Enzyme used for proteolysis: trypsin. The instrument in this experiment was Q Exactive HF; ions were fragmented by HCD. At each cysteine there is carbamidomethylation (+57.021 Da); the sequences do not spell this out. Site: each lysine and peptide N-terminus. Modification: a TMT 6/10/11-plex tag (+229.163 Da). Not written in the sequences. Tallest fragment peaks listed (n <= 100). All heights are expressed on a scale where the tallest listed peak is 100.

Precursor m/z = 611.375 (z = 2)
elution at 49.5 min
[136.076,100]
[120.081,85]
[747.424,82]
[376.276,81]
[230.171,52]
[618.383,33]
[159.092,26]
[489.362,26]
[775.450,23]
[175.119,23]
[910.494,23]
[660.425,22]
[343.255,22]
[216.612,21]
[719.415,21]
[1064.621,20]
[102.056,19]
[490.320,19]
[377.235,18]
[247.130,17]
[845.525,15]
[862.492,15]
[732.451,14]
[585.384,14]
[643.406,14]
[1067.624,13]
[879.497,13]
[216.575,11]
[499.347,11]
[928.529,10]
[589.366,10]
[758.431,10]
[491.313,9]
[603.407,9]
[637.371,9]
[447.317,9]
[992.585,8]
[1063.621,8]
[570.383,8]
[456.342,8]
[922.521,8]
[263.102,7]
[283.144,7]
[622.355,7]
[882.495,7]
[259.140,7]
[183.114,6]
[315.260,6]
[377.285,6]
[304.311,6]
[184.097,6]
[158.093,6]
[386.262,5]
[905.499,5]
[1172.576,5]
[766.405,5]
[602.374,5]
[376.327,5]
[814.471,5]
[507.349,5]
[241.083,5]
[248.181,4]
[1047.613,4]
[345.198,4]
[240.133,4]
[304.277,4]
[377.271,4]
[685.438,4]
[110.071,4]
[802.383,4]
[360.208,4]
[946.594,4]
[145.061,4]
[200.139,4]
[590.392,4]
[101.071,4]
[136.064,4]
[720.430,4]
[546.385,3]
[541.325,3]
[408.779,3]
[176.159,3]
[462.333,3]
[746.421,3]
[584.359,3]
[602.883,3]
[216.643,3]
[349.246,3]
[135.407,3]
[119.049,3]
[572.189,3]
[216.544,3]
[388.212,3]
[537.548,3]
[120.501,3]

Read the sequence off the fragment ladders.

The neutral mass of the precursor (m/z 611.375, 2+) is 1220.735 Da.

The y series goes from the C-terminus, and its starting value is water plus a proton (19.018):
y1 175.119: +156.101 = R
y 637.371: +462.252 = residues not identified by this step
y 766.405: +129.034 = E
y 879.497: +113.092 = L/I
The gap from the last y ion to the whole peptide (MH+) is 342.25, which corresponds to L/I with the terminal +229.16

b series, read from the N-terminus, starting from a proton (1.007):
b1 343.255: +342.248 = L/I with the terminal +229.16
b2 456.342: +113.087 = L/I
b3 585.384: +129.042 = E
b4 732.451: +147.067 = F
b5 845.525: +113.074 = L/I
b7 1047.613: +202.088 = maybe A + M, or T + T; order not shown
Last b ion to whole peptide (MH+, less water): 156.12 = R

Sequence with mass gaps: LLEFL[gap 202.088]R. Read L as L or I.

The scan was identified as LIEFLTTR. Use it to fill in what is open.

202.088 Da is TT, whose residues add up to 202.095.
Whole peptide: calculated 1220.733 Da, measured 1220.735.

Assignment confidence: 99%
Annotation:
  102.056 imm. E
  120.081 imm. F
  158.093 y1-NH3
  175.119 y1
  230.171 intact tag
  259.140 y2-NH3
  315.260 a1
  343.255 b1
  456.342 b2
  585.384 b3
  602.374 precursor-H2O 2+
  637.371 y5
  732.451 b4
  766.405 y6
  845.525 b5
  879.497 y7
  946.594 b6
  1047.613 b7
Likely also present: FLQEYFDGNLK (3+, m/z 611.34): y1 376.276, y2 489.362, b2 490.320, y3 603.407, b3 618.383, y4 660.425, b4 747.424, y5 775.450, b5 910.494, y6 922.521